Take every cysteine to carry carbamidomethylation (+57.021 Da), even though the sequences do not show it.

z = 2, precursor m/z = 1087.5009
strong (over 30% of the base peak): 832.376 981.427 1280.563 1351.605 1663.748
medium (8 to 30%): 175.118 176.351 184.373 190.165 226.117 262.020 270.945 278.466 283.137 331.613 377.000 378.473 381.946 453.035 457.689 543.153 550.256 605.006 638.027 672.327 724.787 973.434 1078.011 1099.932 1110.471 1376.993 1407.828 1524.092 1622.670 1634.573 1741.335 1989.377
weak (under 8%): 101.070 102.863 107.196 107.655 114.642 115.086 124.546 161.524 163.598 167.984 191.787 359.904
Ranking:
* DLGPQPSQAGLEGASESPYDR 90%
Modified residues: none; Precursor mass error: -2.3 ppm; Intensity explained: 48%; Measured neutral mass: 2172.987 Da; Residues whose order the peaks leave open: D1-L2, G3-Q5, P6-Q8, G10-L11, G13-S17, P18-D20
Peak labels: imm(Q) at 101.070; y1 at 175.118; internal-PQ at 226.117; internal-GPQ at 283.137; y4 at 550.256; y16 2+ at 832.376; y19 2+ at 973.434; y9 at 981.427; y10 at 1110.471; y12 at 1280.563; y13 at 1351.605; y16 at 1663.748

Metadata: Experimental condition: run type: standard. Acquired with HCD fragmentation. These are synthetic peptides, not a digest.